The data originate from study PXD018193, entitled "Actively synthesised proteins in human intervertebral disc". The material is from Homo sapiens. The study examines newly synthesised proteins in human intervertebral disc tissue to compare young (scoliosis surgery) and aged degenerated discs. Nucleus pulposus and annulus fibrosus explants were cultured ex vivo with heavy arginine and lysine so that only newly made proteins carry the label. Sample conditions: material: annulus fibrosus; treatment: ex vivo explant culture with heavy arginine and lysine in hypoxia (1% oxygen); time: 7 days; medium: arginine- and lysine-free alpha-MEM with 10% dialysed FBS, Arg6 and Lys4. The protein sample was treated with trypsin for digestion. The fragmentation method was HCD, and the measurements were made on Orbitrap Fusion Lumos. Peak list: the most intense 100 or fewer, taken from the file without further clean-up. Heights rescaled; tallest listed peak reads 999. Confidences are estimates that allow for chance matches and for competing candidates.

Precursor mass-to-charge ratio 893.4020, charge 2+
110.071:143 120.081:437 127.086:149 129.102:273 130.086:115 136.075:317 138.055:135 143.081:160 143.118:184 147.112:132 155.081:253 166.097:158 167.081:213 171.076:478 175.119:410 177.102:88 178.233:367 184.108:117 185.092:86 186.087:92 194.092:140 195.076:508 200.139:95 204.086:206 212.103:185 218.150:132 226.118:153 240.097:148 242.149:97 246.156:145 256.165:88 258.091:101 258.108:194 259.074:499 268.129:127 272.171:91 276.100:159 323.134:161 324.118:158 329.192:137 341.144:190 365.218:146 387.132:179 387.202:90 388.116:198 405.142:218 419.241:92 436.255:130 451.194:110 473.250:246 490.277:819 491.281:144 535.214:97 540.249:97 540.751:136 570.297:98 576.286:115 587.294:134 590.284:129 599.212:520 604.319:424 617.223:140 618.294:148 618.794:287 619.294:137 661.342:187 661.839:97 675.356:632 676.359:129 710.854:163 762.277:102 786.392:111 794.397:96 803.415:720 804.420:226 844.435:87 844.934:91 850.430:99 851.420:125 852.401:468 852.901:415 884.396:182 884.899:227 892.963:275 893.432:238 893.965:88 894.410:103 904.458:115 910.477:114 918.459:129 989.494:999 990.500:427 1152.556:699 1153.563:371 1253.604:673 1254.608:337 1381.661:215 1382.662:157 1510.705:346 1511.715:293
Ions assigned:
m/z 120.081: imm(F)
m/z 136.075: imm(Y)
m/z 186.087: AN internal
m/z 212.103: b2-64
m/z 240.097: EQ-18 internal
m/z 246.156: y2
m/z 258.091: b2-18
m/z 258.108: EQ internal
m/z 259.074: b2-17
m/z 276.100: b2
m/z 341.144: b3-64
m/z 387.132: b3-18
m/z 388.116: b3-17
m/z 405.142: b3
m/z 451.194: TYW internal
m/z 473.250: y4-17
m/z 490.277: y4
m/z 491.281: y4+i
m/z 587.294: y5-17
m/z 604.319: y5
m/z 617.223: b5-17
m/z 618.294: y10-18^2
m/z 618.794: y10-17^2
m/z 619.294: y10-17^2+i
m/z 675.356: y6
m/z 676.359: y6+i
m/z 786.392: y7-17
m/z 803.415: y7
m/z 804.420: y7+i
m/z 884.396: p-18^2
m/z 884.899: p-18^2+i
m/z 989.494: y8
m/z 990.500: y8+i
m/z 1152.556: y9
m/z 1153.563: y9+i
m/z 1253.604: y10
m/z 1254.608: y10+i
m/z 1381.661: y11
m/z 1382.662: y11+i
m/z 1510.705: y12
m/z 1511.715: y12+i
Shortlist: {"QM[Oxidation]EQTYWQANPFRA": "99%"}
Mods: oxidation on M2
Monoisotopic mass: 1784.7941 Da
Mass error: -2.6 ppm
Bond coverage: 10 of 13
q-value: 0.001
Neutral mass: 1784.789 Da
Specificity: one end was not made by the enzyme
Order not shown by the fragments: Q1-M2, P11-F12, R13-A14